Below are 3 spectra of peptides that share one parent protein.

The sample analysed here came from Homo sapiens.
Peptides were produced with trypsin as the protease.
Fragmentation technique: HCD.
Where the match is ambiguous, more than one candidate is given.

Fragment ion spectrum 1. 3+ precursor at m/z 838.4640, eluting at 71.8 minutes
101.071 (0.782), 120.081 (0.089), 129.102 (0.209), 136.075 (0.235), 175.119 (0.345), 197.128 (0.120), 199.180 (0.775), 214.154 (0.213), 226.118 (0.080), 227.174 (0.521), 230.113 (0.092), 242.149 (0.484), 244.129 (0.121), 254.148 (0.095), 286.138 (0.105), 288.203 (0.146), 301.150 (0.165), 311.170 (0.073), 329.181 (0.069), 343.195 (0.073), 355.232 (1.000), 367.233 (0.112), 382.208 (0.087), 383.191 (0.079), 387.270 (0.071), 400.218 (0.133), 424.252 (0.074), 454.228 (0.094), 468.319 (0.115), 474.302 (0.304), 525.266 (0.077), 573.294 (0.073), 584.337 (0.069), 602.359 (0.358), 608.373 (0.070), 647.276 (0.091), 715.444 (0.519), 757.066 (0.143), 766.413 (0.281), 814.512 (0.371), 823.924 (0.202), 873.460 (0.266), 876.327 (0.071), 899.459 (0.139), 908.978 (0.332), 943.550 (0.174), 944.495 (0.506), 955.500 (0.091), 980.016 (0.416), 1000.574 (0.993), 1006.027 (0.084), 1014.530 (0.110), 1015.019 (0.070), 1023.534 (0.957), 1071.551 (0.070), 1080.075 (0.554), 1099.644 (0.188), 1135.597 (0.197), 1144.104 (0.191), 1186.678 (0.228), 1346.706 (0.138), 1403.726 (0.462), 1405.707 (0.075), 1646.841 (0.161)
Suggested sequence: LLQLSAAAVDKGC[+57.0215]SVGEVLQSVLR (0.99)
Labelled peaks: 101.071 [Q immonium] | 175.119 [y1] | 199.180 [a2] | 214.154 [int LQ-CO] | 227.174 [b2] | 230.113 [int SAA] | 242.149 [int LQ] | 244.129 [int DK] | 286.138 [int AVD] | 288.203 [y2] | 301.150 [int DKG] | 311.170 [int QLS-H2O] | 329.181 [int QLS] | 343.195 [int VDK] | 355.232 [b3] | 387.270 [y3] | 400.218 [int QLSA] | 468.319 [b4] | 474.302 [y4] | 584.337 [b12²⁺] | 602.359 [y5] | 608.373 [b6-H2O] | 715.444 [y6] | 766.413 [y14²⁺] | 814.512 [y7] | 823.924 [y15²⁺] | 873.460 [y16²⁺] | 908.978 [y17²⁺] | 943.550 [y8] | 944.495 [y18²⁺] | 980.016 [y19²⁺] | 1000.574 [y9] | 1014.530 [y20-H2O²⁺] | 1015.019 [y20-NH3²⁺] | 1023.534 [y20²⁺] | 1071.551 [y21-NH3²⁺] | 1080.075 [y21²⁺] | 1099.644 [y10] | 1135.597 [y22-NH3²⁺] | 1144.104 [y22²⁺] | 1186.678 [y11] | 1346.706 [y12] | 1403.726 [y13] | 1646.841 [y15]

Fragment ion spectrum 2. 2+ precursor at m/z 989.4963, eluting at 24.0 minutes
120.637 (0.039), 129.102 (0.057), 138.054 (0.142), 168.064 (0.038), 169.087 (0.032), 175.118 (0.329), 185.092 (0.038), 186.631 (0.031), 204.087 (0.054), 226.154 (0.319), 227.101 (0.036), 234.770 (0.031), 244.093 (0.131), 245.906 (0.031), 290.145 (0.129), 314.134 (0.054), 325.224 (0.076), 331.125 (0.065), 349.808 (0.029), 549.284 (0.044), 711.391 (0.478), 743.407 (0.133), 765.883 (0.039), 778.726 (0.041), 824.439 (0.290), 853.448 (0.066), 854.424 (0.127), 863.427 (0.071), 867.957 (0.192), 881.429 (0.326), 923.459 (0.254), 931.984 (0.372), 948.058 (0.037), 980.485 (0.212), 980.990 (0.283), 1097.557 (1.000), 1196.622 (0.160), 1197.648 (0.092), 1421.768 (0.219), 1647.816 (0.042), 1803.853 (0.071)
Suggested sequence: DQSPEPKVPEQPVKEDR (0.99)
Labelled peaks: 175.118 [y1] | 185.092 [int SP] | 226.154 [int PK] | 227.101 [int PE] | 244.093 [b2] | 290.145 [y2] | 314.134 [int SPE] | 325.224 [int PKV] | 331.125 [b3] | 549.284 [y9²⁺] | 711.391 [y12²⁺] | 743.407 [y6] | 824.439 [y14²⁺] | 853.448 [y7-H2O] | 863.427 [b8-H2O] | 867.957 [y15²⁺] | 881.429 [b8] | 931.984 [y16²⁺] | 980.485 [prec-H2O²⁺] | 980.990 [prec-NH3²⁺] | 1097.557 [y9] | 1196.622 [y10] | 1421.768 [y12]

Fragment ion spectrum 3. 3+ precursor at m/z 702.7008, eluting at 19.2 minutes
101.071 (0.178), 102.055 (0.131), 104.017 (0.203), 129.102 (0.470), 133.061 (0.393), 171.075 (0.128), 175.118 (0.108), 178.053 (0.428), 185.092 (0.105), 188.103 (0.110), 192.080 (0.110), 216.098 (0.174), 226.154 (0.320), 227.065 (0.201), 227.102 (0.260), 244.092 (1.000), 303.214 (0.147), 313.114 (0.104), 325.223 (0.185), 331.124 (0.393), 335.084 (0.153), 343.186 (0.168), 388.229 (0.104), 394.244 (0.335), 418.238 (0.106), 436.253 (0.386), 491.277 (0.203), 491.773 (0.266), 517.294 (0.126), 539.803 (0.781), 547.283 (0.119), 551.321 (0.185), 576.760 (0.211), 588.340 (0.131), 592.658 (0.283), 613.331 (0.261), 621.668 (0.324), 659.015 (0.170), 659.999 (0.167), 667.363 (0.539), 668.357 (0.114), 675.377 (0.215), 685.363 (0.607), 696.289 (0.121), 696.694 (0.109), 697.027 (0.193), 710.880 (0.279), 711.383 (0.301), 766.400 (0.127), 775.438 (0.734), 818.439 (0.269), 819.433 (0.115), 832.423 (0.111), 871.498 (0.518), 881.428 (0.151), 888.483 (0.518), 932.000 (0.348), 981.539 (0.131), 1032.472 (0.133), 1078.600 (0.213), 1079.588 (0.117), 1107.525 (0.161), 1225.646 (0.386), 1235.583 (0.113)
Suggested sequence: DQSPEPKVPEQPVKEDRK (0.99)
Labelled peaks: 101.071 [Q immonium] | 102.055 [E immonium] | 129.102 [y1-H2O] | 185.092 [int SP] | 216.098 [a2] | 226.154 [int PK] | 227.065 [b2-NH3] | 227.102 [int PE] | 244.092 [b2] | 303.214 [y2] | 313.114 [b3-H2O] | 325.223 [int PKV] | 331.124 [b3] | 418.238 [y3] | 436.253 [y7²⁺] | 491.277 [y8-H2O²⁺] | 491.773 [y8-NH3²⁺] | 547.283 [y4] | 551.321 [int PEPKV] | 592.658 [y15³⁺] | 613.331 [y10²⁺] | 621.668 [y16³⁺] | 675.377 [y5] | 696.694 [prec-H2O³⁺] | 697.027 [prec-NH3³⁺] | 775.438 [y13²⁺] | 871.498 [y7] | 881.428 [b8] | 888.483 [y15²⁺] | 932.000 [y16²⁺] | 981.539 [y8-H2O] | 1107.525 [b10] | 1225.646 [y10] | 1235.583 [b11]

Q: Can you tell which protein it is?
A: A-kinase anchor protein 3 (AKAP3, O75969).

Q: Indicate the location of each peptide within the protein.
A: DQSPEPKVPEQPVKEDR (610-626), DQSPEPKVPEQPVKEDRK (610-627), LLQLSAAAVDKGCSVGEVLQSVLR (803-826).

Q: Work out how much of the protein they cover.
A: Out of 853 residues, 42; that is 5%.